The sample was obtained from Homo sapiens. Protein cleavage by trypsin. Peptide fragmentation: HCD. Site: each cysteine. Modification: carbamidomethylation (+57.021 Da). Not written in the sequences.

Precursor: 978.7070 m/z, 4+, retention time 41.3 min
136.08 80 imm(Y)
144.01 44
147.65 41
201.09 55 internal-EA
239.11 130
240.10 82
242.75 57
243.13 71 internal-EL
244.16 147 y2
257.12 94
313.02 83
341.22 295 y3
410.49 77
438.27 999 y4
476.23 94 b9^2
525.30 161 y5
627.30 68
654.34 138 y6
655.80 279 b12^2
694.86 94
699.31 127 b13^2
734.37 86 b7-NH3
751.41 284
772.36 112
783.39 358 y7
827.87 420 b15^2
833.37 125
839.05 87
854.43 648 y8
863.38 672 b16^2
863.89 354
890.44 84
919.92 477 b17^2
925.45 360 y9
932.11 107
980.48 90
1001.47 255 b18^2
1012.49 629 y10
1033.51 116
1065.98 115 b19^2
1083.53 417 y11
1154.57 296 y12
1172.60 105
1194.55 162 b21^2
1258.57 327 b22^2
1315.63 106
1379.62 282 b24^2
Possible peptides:
1. RSAHGELEATEESEQALYEQQ[Deamidated]QLEAASAAEESPPPK (45%)
2. RSAHGELEATEESEQALYEQ[Deamidated]QQLEAASAAEESPPPK (40%)
3. RSAHGELEATEESEQALYEQQQ[Deamidated]LEAASAAEESPPPK (10%)
The fragments leave the site open.
Species: Homo sapiens